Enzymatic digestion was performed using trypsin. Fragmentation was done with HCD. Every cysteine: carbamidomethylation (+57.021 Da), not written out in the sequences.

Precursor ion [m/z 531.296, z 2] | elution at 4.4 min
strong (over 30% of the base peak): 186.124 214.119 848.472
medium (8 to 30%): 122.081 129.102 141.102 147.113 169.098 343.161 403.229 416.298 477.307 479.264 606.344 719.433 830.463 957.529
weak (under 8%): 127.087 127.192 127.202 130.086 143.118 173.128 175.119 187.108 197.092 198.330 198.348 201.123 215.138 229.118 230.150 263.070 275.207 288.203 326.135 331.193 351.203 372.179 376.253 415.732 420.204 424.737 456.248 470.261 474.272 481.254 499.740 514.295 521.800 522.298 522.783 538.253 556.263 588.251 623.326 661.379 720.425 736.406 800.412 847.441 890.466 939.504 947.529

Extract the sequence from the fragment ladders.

The 2+ precursor at m/z 531.296 corresponds to a neutral mass of 1060.577 Da.

The y series is read from the C-terminus and starts from water plus a proton (19.018):
y1 147.113: +128.095 = K
y2 275.207: +128.094 = K
y3 376.253: +101.046 = T
y4 477.307: +101.054 = T
y5 606.344: +129.037 = E
y6 719.433: +113.089 = L/I
y7 848.472: +129.039 = E
y8 947.529: +99.057 = V
From the last y ion to the whole peptide (MH+): 114.06 = N

b series, read from the N-terminus, beginning at a proton (1.007):
b2 214.119: +213.112 = a mass that would fit G + R, or N + V
b3 343.161: +129.042 = E
b4 456.248: +113.087 = L/I

Answer: the peptide is NVELETTKK, with calculated mass 1060.576 Da. The ladders do not distinguish L from I.

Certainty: 0.99
Fragment assignments:
| m/z | ion |
|---|---|
| 147.113 | y1+ |
| 275.207 | y2+ |
| 376.253 | y3+ |
| 477.307 | y4+ |
| 606.344 | y5+ |
| 719.433 | y6+ |
| 848.472 | y7+ |
| 424.737 | y7++ |
| 947.529 | y8+ |
| 474.272 | y8++ |
| 214.119 | b2+ |
| 343.161 | b3+ |
| 456.248 | b4+ |
| 129.102 | y1-H2O+ |
| 130.086 | y1-NH3+ |
| 230.150 | y4-H2O++ |
| 830.463 | y7-H2O+ |
| 415.732 | y7-H2O++ |
| 197.092 | b2-NH3+ |
| 326.135 | b3-NH3+ |
| 186.124 | a2+ |
| 522.298 | precursor-H2O++ |
| 522.783 | precursor-NH3++ |
| 201.123 | int VE-CO |
| 229.118 | int VE |